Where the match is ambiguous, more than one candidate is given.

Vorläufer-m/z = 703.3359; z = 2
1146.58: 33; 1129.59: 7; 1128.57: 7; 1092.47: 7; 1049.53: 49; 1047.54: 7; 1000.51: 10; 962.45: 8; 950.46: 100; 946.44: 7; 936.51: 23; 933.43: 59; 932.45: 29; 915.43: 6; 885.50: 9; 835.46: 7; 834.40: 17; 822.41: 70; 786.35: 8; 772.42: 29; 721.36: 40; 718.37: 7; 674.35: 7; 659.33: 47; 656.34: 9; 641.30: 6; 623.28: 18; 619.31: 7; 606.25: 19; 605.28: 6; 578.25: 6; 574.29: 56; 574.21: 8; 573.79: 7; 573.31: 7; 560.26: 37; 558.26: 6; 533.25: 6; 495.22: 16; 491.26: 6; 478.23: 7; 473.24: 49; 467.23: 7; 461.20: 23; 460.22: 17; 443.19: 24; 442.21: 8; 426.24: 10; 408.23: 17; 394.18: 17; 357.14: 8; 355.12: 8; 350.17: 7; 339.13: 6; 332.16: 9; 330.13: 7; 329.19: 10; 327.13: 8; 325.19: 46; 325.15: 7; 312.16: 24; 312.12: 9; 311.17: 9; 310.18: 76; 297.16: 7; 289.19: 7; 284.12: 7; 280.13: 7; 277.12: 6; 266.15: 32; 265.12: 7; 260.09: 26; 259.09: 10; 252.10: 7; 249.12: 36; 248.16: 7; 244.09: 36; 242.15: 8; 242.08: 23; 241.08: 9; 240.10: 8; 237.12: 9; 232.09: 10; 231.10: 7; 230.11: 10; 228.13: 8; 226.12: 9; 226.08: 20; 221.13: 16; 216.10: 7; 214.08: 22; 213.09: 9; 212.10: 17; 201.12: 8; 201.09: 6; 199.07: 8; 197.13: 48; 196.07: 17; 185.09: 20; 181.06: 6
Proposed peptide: DGSPVQTFTYYK - secure, 99%
PTMs: none; Molecular formula: C65H92N14O21; Share of listed intensity explained: 44%; Bonds covered: 8 of 11; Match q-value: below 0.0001; Protein's organism: Leishmania mexicana; Neutral mass: 1404.657 Da
Fragment matches: a3 at 232.09; b3-H2O at 242.08; b3 at 260.09; y2 at 310.18; internal PVQ at 325.19; internal TFT-H2O at 332.16; b4-H2O at 339.13; internal TFT at 350.17; b4 at 357.14; internal PVQT at 426.24; y7-NH3^2 at 467.23; y3 at 473.24; internal QTFT at 478.23; internal PVQTF at 573.31; y9^2 at 573.79; y4 at 574.29; internal PVQTFT at 674.35; y5 at 721.36; y6 at 822.41; b9-H2O at 915.43; y7-H2O at 932.45; b9 at 933.43; y7 at 950.46; y8 at 1049.53; y9-H2O at 1128.57; y9 at 1146.58
Likely interfering peptide: EEALQMAVEDAAK (2+, m/z 702.84): b2 at 259.09; y3 at 289.19; b3 at 330.13; y5 at 533.25; y8 at 834.40

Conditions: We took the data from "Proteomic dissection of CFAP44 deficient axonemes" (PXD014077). The sample originates from Leishmania mexicana MHOM/GT/2001/U1103. The study asks how loss of the axonemal protein CFAP44 changes the protein composition of the Leishmania mexicana flagellar axoneme. Flagellar skeletons were purified from CFAP44 knockout promastigotes and the parental Cas9 T7 line and compared by label-free quantitative proteomics. Enzyme used for proteolysis: trypsin. These are HCD spectra acquired on Q Exactive.